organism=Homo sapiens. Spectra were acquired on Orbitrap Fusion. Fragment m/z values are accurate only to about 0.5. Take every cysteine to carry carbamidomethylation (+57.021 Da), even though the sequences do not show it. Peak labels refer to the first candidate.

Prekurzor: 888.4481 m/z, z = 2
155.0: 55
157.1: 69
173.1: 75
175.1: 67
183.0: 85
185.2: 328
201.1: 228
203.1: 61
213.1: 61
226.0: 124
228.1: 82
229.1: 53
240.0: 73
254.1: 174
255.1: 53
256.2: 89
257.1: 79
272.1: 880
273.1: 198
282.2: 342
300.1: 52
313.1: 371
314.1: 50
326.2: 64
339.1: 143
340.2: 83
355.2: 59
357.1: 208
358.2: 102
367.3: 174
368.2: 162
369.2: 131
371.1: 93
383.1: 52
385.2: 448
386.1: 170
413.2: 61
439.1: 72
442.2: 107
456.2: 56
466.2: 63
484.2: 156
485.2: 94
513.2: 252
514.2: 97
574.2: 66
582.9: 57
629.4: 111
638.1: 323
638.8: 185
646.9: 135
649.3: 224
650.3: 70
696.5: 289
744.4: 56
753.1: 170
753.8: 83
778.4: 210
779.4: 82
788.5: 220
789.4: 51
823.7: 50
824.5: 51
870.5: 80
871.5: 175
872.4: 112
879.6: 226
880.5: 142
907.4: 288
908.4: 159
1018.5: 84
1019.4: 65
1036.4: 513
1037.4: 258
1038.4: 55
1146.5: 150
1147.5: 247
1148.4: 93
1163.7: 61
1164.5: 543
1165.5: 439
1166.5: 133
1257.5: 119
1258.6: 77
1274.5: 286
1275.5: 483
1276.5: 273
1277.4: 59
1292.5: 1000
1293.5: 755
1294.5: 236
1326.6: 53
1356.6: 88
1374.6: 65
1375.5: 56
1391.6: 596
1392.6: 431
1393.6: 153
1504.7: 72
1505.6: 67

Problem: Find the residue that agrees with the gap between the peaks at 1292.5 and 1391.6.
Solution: The separation is 99.1, consistent with valine (V) at residue mass 99.1.

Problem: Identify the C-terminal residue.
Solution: R (arginine).

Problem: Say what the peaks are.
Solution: y10+ (1292.5), b3+ (272.1), y10+ iso1 (1293.5), y11+ (1391.6), y9+ (1164.5), y8+ (1036.4), b4+ (385.2), y9+ iso1 (1165.5), y11+ iso1 (1392.6), y2+ (313.1), y1+ (185.2), y11++ (696.5), y7+ (907.4), y10-H2O+ (1274.5), y8+ iso1 (1037.4), y4+ (513.2), y9-NH3+ (1147.5), b2+ (201.1), parent-H2O++ (879.6), y5+ (649.3), y13++ (788.5), y6+ (778.4), a4+ (357.1), b4-H2O+ (367.3), b3-H2O+ (254.1), y12++ (753.1), y7+ iso1 (908.4), b5+ (484.2), y9-H2O+ (1146.5), y10++ (646.9), y3+ (442.2), y4+ iso1 (514.2), y9-NH3+ iso1 (1148.4), b2-H2O+ (183.0), y8-H2O+ (1018.5), y6+ iso1 (779.4), a2+ (173.1), y12+ (1504.7), y5+ iso1 (650.3), y12+ iso1 (1505.6), y11-NH3+ (1374.6), b5-H2O+ (466.2), y9++ (582.9), y11-NH3+ iso1 (1375.5), a5+ (456.2)

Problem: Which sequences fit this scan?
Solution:
1. EAALVQQEEEK[Label:13C(6)15N(2)]AEQR[Label:13C(6)15N(4)]: 99%

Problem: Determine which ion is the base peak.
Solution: That's y10+ at m/z 1292.5, in other words the last 10 residues (QQEEEKAEQR), charge 1+.